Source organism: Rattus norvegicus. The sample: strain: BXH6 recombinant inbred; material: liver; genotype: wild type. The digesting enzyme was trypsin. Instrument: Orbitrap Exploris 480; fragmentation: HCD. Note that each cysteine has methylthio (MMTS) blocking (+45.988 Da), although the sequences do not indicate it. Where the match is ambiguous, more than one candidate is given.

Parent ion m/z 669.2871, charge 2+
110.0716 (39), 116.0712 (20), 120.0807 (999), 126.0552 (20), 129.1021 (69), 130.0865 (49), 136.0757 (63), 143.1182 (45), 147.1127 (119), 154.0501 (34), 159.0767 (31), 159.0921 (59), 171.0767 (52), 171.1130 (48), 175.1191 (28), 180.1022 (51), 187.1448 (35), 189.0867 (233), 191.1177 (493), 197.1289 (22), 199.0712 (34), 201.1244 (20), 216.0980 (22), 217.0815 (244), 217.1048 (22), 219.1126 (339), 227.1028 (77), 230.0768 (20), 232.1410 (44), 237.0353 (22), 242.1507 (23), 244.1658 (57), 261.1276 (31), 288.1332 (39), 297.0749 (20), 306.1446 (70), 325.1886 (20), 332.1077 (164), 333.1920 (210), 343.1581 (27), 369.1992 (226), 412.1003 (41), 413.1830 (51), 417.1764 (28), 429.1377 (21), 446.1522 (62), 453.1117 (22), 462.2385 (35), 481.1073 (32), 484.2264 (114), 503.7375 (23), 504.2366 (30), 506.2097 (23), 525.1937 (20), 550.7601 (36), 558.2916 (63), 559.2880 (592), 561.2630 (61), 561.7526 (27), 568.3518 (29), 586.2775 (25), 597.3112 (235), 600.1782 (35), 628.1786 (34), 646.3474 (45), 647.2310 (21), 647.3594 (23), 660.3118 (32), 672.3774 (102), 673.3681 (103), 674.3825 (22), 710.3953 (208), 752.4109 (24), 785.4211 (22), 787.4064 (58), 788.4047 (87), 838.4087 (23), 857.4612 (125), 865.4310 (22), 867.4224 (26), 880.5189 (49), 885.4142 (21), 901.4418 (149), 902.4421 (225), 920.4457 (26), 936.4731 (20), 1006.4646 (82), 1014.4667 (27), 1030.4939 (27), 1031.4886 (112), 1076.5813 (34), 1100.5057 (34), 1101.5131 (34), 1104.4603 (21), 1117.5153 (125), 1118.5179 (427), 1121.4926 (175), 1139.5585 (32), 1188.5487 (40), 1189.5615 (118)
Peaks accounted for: 110.0716 (immonium H), 120.0807 (immonium F), 175.1191 (y1), 189.0867 (a2), 199.0712 (b2-H2O), 217.0815 (b2), 232.1410 (y2), 332.1077 (b3), 369.1992 (y3), 412.1003 (DCF internal), 453.1117 (a4), 481.1073 (b4), 484.2264 (y4), 503.7375 (y8²⁺), 597.3112 (y5), 600.1782 (a5), 628.1786 (b5), 710.3953 (y6), 857.4612 (y7), 1006.4646 (y8), 1104.4603 (y9-NH3), 1121.4926 (y9)
Top hit: SEDCFILDHGR
P(correct): 99%
PTMs: only the fixed ones; Formula: C55H84N16O19S2; Calculated monoisotopic mass: 1336.5540 Da; Mass error: +4.2 ppm; Share of listed intensity explained: 37%; Backbone bonds with an ion: 9 of 10; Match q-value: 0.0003; Protein: Gelsolin (Gsn, Q68FP1); Precursor neutral mass: 1336.560 Da
Probable co-eluting peptide: FASENDLPEWK [z=2] - 147.1127 (y1), 219.1126 (b2), 306.1446 (b3), 333.1920 (y2), 462.2385 (y3), 559.2880 (y4), 672.3774 (y5), 901.4418 (y7), 1117.5153 (y9), 1188.5487 (y10)